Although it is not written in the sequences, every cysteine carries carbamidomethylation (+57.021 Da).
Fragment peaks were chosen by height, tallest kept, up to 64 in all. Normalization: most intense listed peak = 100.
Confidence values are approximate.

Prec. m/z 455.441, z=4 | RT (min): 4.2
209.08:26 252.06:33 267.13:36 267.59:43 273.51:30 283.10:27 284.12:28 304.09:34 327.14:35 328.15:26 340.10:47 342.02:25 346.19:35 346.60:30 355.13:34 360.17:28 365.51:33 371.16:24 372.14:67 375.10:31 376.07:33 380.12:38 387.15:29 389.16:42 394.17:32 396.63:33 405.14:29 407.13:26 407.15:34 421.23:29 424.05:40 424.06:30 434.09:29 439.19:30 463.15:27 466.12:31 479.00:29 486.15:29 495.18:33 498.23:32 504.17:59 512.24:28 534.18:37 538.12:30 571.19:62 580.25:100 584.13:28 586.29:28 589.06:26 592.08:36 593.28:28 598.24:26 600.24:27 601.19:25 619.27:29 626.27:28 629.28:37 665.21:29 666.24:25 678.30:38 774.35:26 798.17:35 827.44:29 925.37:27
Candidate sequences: unknown

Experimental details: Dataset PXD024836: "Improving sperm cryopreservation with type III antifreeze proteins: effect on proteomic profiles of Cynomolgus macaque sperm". Experimental condition: organism: Macaca fascicularis; material: sperm. Enzyme: trypsin. The measurements were made on timsTOF Pro.